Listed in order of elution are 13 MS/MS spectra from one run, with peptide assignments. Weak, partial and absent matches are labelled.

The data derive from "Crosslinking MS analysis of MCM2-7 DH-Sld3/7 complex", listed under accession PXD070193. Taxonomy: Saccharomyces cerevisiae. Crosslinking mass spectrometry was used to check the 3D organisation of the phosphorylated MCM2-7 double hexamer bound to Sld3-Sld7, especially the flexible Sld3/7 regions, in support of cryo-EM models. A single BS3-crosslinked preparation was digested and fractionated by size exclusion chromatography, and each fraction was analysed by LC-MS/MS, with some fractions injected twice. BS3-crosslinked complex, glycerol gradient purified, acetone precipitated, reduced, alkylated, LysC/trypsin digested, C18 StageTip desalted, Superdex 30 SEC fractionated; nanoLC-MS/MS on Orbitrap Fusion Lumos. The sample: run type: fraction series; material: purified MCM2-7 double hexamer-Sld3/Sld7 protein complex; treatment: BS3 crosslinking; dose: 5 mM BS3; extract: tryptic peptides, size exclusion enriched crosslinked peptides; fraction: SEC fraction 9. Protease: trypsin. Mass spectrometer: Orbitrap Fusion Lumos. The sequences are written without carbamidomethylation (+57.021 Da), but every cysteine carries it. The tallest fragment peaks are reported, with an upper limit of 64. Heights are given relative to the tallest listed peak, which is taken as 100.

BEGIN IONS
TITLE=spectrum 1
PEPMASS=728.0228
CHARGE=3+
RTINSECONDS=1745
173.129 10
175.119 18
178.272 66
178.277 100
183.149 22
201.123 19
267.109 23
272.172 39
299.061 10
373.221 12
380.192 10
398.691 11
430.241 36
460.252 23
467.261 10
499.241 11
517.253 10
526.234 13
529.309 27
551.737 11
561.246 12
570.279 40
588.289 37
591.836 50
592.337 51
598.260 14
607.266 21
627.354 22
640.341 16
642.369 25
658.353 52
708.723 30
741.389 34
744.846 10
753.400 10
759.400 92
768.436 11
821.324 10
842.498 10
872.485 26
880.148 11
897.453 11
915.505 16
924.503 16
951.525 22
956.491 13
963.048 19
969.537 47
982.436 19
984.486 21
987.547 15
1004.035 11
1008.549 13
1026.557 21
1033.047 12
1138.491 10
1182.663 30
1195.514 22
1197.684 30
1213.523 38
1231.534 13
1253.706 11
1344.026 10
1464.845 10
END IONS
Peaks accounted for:
ion	m/z
y1	175.12
y2	272.17
y3	373.22
y4	430.24
y5	529.31
y6	658.35
y7	759.40
y8	872.49
y9	969.54
y10	1026.56
b2	267.11
b3	380.19
b4	517.25
b5	588.29
b7(2+)	398.69
b9	982.44
b12	1213.52
b12(2+)	607.27
y6-H2O	640.34
y7-H2O	741.39
y9-H2O	951.53
y10-H2O	1008.55
b4-H2O	499.24
b5-H2O	570.28
b10-H2O(2+)	526.23
b11-H2O	1138.49
b12-H2O	1195.51
b12-H2O(2+)	598.26
Peptide call: EHLHAPE[-18.0106]EGSSGPLTEVGTPR
Est. probability: 0.50
Alternatives: EHLHAPEE[-18.0106]GSSGPLTEVGTPR [0.15]; EHLHAPEEGS[-18.0106]SGPLTEVGTPR [0.10]; EHLHAPEEGSS[-18.0106]GPLTEVGTPR [0.10]
Too few site-determining ions to place the modification firmly.
Protein: DNA replication licensing factor MCM3 (MCM3, P24279)
Residues: 850-870
Protein's organism: Saccharomyces cerevisiae

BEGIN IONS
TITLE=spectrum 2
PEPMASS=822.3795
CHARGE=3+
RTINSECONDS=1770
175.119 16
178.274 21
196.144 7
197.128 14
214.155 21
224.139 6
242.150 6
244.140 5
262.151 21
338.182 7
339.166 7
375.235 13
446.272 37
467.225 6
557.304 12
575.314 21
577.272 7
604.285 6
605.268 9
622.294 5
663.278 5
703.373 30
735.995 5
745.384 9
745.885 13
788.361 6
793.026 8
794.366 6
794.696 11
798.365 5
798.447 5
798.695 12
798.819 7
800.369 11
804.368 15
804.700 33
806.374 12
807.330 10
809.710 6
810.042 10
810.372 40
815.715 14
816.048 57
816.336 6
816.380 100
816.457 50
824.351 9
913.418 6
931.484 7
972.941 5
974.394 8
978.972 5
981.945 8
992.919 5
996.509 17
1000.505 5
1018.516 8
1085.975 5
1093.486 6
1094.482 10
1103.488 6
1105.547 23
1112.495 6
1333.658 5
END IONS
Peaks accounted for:
ion	m/z
y1	175.12
y2	262.15
y3	375.24
y4	446.27
y5	575.31
y6	703.37
y7	816.46
y8	931.48
y9	1018.52
y10	1105.55
y12	1333.66
y13(2+)	745.38
y19(2+)	1112.50
b2	242.15
b5	622.29
y2-H2O	244.14
y5-H2O	557.30
y7-H2O	798.45
y9-H2O	1000.51
y16-H2O(2+)	913.42
y17-H2O(2+)	981.95
y19-H2O(2+)	1103.49
b2-H2O	224.14
b3-H2O	338.18
b3-NH3	339.17
b4-H2O	467.23
b5-H2O	604.29
b5-NH3	605.27
b14-H2O(2+)	816.34
b19-H2O(2+)	1093.49
a2	214.16
precursor-H2O(3+)	816.38
y13(2+) iso1	745.89
Peptide call: QINEHSQDRVESSDIQEALSR + an aluminium ion in place of three protons (+23.958 Da) (site open)
Est. probability: 0.90
Alternatives: -
Protein: DNA replication licensing factor MCM4 (MCM4, P30665)
Residues: 889-909
Protein's organism: Saccharomyces cerevisiae

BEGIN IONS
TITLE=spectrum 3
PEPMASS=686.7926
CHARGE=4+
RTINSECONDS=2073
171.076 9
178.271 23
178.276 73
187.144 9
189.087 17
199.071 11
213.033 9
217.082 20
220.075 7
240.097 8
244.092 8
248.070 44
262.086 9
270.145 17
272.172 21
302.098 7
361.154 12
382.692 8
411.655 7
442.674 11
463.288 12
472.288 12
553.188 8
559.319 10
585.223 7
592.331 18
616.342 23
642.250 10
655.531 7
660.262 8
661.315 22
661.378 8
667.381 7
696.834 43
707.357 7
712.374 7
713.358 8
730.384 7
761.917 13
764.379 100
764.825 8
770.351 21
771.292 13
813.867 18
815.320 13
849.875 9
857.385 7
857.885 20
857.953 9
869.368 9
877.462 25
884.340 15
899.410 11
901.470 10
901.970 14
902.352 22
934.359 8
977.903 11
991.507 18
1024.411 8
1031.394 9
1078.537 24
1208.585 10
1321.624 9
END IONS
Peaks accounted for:
ion	m/z
y4	463.29
y5	592.33
y6	707.36
y7	764.38
y7(2+)	382.69
y8	877.46
y9	991.51
y10	1078.54
y12	1321.62
y12(2+)	661.32
y13(2+)	696.83
y14(2+)	770.35
y15(2+)	813.87
y16(2+)	857.39
b2	248.07
b3	361.15
b7	815.32
b8	902.35
b9	1031.39
b8-H2O	884.34
a2	220.08
internal ST-H2O	171.08
internal ST	189.09
internal SE-H2O	199.07
internal SE	217.08
internal NE	244.09
internal GDE	302.10
Peptide call: SCLSTIESESSM[+15.9949]ANESNIGDESTKK plus an aluminium ion in place of three protons (+23.958 Da), site not determined
Est. probability: 0.90
Alternatives: -
Protein: Minichromosome maintenance protein 5 (MCM5, P29496)
Residues: 210-234
Protein's organism: Saccharomyces cerevisiae

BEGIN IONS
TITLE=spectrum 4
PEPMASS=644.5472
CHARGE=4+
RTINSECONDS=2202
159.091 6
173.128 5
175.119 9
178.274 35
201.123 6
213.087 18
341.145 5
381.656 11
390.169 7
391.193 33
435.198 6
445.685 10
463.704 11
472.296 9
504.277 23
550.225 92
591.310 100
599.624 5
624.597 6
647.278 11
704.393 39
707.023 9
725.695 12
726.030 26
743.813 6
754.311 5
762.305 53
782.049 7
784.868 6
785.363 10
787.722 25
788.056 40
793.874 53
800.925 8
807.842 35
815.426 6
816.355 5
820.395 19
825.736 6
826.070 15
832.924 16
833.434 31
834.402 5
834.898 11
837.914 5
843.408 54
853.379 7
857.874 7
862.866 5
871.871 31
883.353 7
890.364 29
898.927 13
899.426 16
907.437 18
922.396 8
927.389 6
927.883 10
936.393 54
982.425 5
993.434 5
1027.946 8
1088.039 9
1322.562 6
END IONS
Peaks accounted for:
ion	m/z
y1	175.12
y3	391.19
y4	504.28
y5	591.31
y6	704.39
y7	833.43
y13(2+)	793.87
y14(2+)	843.41
y15(2+)	907.44
b3	435.20
b4	550.23
b5	647.28
b6	762.31
b6(2+)	381.66
b7	890.36
b7(2+)	445.69
b12(2+)	743.81
b13(2+)	807.84
b14(2+)	871.87
b15(2+)	936.39
b15(3+)	624.60
y7-H2O	815.43
y13-H2O(2+)	784.87
y13-NH3(2+)	785.36
y14-H2O(2+)	834.40
y14-NH3(2+)	834.90
y15-NH3(2+)	898.93
b14-H2O(2+)	862.87
b15-H2O(2+)	927.39
b15-NH3(2+)	927.88
b17-NH3(2+)	1027.95
internal LS-CO	173.13
internal LS	201.12
internal DP	213.09
internal PDQ	341.15
y15-NH3(2+) iso1	899.43
Peptide call: DRYDPDQVD[-18.0106]DREQQELSLSER
Est. probability: 0.35
Alternatives: DRYDPDQVDD[-18.0106]REQQELSLSER [0.35]; DRYDPDQVDDRE[-18.0106]QQELSLSER [0.20]
Too few site-determining ions to place the modification firmly.
Protein: DNA replication licensing factor MCM2 (MCM2, P29469)
Residues: 89-109
Protein's organism: Saccharomyces cerevisiae

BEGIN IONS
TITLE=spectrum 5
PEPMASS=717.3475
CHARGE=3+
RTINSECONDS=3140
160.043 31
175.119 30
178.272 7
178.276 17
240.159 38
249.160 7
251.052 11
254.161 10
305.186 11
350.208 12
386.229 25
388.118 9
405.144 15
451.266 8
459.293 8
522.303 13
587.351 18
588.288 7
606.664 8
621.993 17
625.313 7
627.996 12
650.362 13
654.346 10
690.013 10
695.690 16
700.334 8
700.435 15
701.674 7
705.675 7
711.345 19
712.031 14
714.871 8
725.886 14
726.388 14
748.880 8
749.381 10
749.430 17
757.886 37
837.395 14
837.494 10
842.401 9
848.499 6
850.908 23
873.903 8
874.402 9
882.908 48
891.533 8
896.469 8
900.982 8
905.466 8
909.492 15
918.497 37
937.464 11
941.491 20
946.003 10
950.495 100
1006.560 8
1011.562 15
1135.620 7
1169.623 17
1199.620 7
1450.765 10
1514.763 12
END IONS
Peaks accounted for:
ion	m/z
y1	175.12
y3	451.27
y4	522.30
y5	650.36
y6	749.43
y7	848.50
y8	1011.56
b2	254.16
precursor-H2O(3+)	711.35
Peptide call: RPVM[+15.9949]SEAVNDYVVQAYIR with an aluminium ion in place of three protons (+23.958 Da) (unlocalised)
Est. probability: 0.40
Alternatives: -

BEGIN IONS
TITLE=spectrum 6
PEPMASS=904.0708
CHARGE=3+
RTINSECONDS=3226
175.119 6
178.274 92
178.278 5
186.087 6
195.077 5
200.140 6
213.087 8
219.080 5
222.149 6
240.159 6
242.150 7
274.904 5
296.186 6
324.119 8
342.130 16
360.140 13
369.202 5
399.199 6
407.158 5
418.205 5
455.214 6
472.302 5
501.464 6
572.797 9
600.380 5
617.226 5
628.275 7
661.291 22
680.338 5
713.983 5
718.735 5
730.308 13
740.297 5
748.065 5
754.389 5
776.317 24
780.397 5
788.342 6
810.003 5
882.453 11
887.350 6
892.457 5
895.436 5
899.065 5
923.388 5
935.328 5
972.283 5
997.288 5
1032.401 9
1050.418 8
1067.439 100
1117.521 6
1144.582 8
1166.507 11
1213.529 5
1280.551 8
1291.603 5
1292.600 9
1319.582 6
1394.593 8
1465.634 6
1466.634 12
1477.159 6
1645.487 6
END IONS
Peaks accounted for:
ion	m/z
y3	418.21
y5	661.29
y6	776.32
y8	1067.44
y9	1166.51
y10	1280.55
y11	1394.59
y12	1465.63
b3	360.14
b10	1117.52
y7-NH3	887.35
y8-NH3	1050.42
y13-H2O(2+)	788.34
b2-H2O	213.09
b3-H2O	342.13
b4-H2O	455.21
b6-H2O	730.31
internal AN	186.09
internal M[+15.9949]A	219.08
internal LQ	242.15
internal ANNV	399.20
internal YQD	407.16
Peptide call: ETELQM[+15.9949]AANLQANNVYQDNERDQ
Est. probability: 0.90
Alternatives: -
Molecular formula: C109H172N34O45S
Mass error: -1.1 ppm
Protein: DNA replication licensing factor MCM6 (MCM6, P53091)
Residues: 479-501
Protein's organism: Saccharomyces cerevisiae

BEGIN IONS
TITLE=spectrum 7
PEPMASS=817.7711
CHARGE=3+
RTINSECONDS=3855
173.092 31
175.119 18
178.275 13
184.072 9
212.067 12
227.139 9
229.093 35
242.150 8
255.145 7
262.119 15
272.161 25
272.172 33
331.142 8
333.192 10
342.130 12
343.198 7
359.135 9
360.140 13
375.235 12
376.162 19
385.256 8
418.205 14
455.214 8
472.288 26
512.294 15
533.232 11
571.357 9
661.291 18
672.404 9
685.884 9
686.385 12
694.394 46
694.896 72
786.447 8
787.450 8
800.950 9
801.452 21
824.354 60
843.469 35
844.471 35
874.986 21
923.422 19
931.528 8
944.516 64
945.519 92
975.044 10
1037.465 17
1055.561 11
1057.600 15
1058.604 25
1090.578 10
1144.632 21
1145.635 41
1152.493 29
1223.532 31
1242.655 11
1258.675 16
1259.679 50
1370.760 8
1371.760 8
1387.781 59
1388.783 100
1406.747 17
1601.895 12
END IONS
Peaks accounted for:
ion	m/z
y1	175.12
y2	272.17
y3	385.26
y4	472.29
y2-NH3	255.15
Peptide call: IAEIFMRHGCHTVIASRSLPR
Est. probability: 0.90
Alternatives: -
Molecular formula: C106H175N35O28S2
Mass error: +5.2 ppm

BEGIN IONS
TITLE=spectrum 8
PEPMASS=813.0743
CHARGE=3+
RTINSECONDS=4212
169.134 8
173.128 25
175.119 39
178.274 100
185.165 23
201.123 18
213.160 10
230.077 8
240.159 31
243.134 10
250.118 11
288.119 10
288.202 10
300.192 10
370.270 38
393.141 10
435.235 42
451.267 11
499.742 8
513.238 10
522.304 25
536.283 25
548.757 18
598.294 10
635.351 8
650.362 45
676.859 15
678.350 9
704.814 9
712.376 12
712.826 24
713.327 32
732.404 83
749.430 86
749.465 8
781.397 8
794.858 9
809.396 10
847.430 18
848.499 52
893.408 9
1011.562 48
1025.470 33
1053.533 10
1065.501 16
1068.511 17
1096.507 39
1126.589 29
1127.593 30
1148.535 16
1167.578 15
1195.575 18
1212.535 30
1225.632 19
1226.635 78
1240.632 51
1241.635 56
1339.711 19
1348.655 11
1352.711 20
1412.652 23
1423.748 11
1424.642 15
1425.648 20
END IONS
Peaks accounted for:
ion	m/z
y1	175.12
y2	288.20
y3	451.27
y4	522.30
y5	650.36
y6	749.43
y7	848.50
y8	1011.56
y9	1126.59
y10	1240.63
y11	1339.71
y17(2+)	1025.47
y19(2+)	1167.58
b12	1424.64
b12(2+)	712.83
b15(2+)	893.41
y6-NH3	732.40
b6-NH3	712.38
b18-H2O(2+)	1065.50
internal ND	230.08
internal NDY	393.14
b12(2+) iso1	713.33
y9 iso1	1127.59
y10 iso1	1241.64
b12 iso1	1425.65
Peptide call: TKRPVM[+15.9949]S[+79.9663]EAVNDYVVQAYIR picked at isotope +2
Est. probability: 0.65
Alternatives: T[+79.9663]KRPVM[+15.9949]SEAVNDYVVQAYIR picked at isotope +2 [0.25]
Too few site-determining ions to place the modification firmly.
Protein: DNA replication licensing factor MCM7 (MCM7, P38132)
Residues: 647-666
Protein's organism: Saccharomyces cerevisiae

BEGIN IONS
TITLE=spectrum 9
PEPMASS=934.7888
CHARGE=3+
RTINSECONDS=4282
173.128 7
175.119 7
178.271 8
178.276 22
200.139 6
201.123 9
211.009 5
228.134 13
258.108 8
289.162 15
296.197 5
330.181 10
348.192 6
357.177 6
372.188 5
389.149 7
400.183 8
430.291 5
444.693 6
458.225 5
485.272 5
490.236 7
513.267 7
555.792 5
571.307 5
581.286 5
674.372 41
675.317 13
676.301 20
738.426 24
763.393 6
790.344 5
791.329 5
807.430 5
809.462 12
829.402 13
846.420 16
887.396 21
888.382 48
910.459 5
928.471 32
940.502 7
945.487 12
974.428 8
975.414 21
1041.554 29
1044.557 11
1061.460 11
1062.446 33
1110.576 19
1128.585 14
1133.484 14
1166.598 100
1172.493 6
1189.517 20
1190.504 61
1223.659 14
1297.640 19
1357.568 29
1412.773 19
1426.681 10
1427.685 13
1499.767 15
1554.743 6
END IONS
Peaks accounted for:
ion	m/z
y1	175.12
y2	289.16
y4	490.24
y6	676.30
y7	791.33
y8	888.38
y8(2+)	444.69
y9	975.41
y10	1062.45
y11	1133.48
y12	1190.50
b2	201.12
b3	348.19
b7	829.40
b8	928.47
b9	1041.55
b10	1128.59
b14	1499.77
y12-H2O	1172.49
b3-H2O	330.18
b8-H2O	910.46
b10-H2O	1110.58
b10-H2O(2+)	555.79
b11-H2O	1223.66
a2	173.13
internal NI-CO	200.14
internal NI	228.13
internal IGSN	372.19
Peptide call: ISFLACHVISIGSNIGASSPDAN[+0.9840]SNNR
Est. probability: 0.85
Alternatives: ISFLACHVISIGSNIGASSPDANSN[+0.9840]NR [0.10]
Too few site-determining ions to place the modification firmly.
Molecular formula: C117H188N36O42S
Mass error: +1.5 ppm
Protein: DNA replication licensing factor MCM6 (MCM6, P53091)
Residues: 452-478
Protein's organism: Saccharomyces cerevisiae

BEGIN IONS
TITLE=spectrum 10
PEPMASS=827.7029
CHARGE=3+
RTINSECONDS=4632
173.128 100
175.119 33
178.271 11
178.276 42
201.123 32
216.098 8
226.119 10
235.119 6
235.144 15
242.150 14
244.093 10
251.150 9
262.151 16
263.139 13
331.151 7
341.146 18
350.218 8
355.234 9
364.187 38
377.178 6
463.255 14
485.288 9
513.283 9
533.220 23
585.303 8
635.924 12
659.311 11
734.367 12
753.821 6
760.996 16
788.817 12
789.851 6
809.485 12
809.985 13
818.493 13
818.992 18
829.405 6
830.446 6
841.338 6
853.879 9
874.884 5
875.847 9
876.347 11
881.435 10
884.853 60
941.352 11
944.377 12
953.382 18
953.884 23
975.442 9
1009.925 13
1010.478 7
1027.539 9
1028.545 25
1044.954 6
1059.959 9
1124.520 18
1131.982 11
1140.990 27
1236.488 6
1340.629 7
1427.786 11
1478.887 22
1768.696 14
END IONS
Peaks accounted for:
ion	m/z
y5	533.22
y15	1768.70
y16(2+)	953.38
y17(2+)	1009.93
y19(2+)	1140.99
y19(3+)	761.00
b2	201.12
b3	364.19
b4	463.26
b13(2+)	789.85
b14(2+)	853.88
y16-H2O(2+)	944.38
y19-H2O(2+)	1131.98
a2	173.13
internal PQD	341.15
internal VIH	350.22
internal YVIH	513.28
y16(2+) iso1	953.88
Peptide call: TVYVIHPNCEVLDQLEPQDSS + a calcium ion in place of two protons (+37.947 Da) (site open)
Est. probability: 0.40
Alternatives: -

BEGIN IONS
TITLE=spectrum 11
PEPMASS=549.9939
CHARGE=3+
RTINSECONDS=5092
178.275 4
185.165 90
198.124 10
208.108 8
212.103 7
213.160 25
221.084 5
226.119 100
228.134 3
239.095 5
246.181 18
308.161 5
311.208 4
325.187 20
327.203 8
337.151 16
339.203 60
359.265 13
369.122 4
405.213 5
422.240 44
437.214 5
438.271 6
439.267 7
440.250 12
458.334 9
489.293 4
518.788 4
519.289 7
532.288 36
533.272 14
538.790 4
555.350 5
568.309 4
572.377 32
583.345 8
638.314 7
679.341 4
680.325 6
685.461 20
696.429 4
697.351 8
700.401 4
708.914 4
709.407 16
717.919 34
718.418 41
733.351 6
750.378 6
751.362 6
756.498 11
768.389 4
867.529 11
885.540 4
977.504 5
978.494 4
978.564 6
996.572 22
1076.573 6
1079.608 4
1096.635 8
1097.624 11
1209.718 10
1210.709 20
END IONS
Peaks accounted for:
ion	m/z
y2	246.18
y3	359.27
y4	458.33
y5	572.38
y6	685.46
y7	756.50
y8	885.54
y9	996.57
y10	1097.62
y11	1210.71
y13(2+)	718.42
b2	213.16
b4	438.27
y5-NH3	555.35
y8-H2O	867.53
y9-H2O	978.56
y10-H2O	1079.61
y13-H2O(2+)	709.41
a2	185.17
internal PQ-CO	198.12
internal PQ	226.12
internal IN	228.13
internal INV	327.20
internal IPQ	339.20
internal PQLT	440.25
internal PQLTQ[-17.0265]E	680.33
Peptide call: VIPQLTQ[-17.0265]EAINVIVK
Est. probability: 0.75
Alternatives: -

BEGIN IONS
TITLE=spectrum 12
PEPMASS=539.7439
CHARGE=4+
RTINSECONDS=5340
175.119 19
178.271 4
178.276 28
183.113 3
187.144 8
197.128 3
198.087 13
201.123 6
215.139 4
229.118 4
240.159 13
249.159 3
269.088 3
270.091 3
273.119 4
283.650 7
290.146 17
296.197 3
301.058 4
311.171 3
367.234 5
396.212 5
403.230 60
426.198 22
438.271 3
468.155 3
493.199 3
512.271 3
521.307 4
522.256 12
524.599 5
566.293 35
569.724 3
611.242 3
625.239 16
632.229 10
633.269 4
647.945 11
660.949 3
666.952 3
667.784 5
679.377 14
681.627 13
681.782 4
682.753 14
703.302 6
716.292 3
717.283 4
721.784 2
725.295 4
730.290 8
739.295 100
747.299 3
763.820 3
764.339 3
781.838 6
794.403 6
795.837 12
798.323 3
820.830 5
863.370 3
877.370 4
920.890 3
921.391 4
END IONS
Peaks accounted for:
ion	m/z
y1	175.12
y2	290.15
y3	403.23
y4	566.29
y4(2+)	283.65
y5	679.38
y10(2+)	681.78
y12(2+)	820.83
y13(2+)	877.37
y14(2+)	920.89
b2	215.14
y2-NH3	273.12
b2-H2O	197.13
a2	187.14
y14(2+) iso1	921.39
Peptide call: ITTSLDYCEQLDLYLDR with a calcium ion in place of two protons (+37.947 Da); the site is not settled
Est. probability: 0.90
Alternatives: -
Protein: DNA replication regulator SLD3 (SLD3, P53135)
Residues: 333-349
Protein's organism: Saccharomyces cerevisiae

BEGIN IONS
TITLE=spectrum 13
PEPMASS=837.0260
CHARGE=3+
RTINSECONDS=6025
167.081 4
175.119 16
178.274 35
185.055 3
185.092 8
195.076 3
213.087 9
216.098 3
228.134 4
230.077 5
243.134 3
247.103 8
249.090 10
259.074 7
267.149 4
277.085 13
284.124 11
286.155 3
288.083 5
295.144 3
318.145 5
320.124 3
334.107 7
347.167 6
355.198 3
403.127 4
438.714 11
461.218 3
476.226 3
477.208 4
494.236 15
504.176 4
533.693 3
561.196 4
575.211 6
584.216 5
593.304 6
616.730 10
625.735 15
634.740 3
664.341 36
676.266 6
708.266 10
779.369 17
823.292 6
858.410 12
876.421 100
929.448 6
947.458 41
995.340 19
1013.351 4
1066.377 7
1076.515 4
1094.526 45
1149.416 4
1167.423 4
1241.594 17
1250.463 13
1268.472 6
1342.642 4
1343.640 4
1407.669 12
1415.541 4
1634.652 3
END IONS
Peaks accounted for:
ion	m/z
y1	175.12
y3	347.17
y4	494.24
y5	593.30
y6	664.34
y7	779.37
y8	876.42
y8(2+)	438.71
y9	947.46
y10	1094.53
y11	1241.59
y12	1342.64
b2	277.09
b3	334.11
b5	504.18
b6	561.20
b7	708.27
b8	823.29
b10	995.34
b11	1066.38
b12	1167.42
b13	1268.47
b14	1415.54
y4-H2O	476.23
y4-NH3	477.21
y8-H2O	858.41
y9-H2O	929.45
y10-H2O	1076.52
b2-CH4SO	213.09
b2-H2O	259.07
b4-H2O	403.13
b12-H2O	1149.42
b13-H2O	1250.46
a2	249.09
internal FF-CO	267.15
internal APD	284.12
internal DGD	288.08
internal FF	295.14
internal GFD	320.12
y12 iso1	1343.64
Peptide call: M[+15.9949]EGST[-18.0106]GFDGDATTFFAPDAVFGDR
Est. probability: 0.50
Alternatives: M[+15.9949]EGS[-18.0106]TGFDGDATTFFAPDAVFGDR [0.30]; M[+15.9949]EGSTGFD[-18.0106]GDATTFFAPDAVFGDR [0.05]
Too few site-determining ions to place the modification firmly.
Protein: DNA replication licensing factor MCM3 (MCM3, P24279)
Residues: 1-24
Protein's organism: Saccharomyces cerevisiae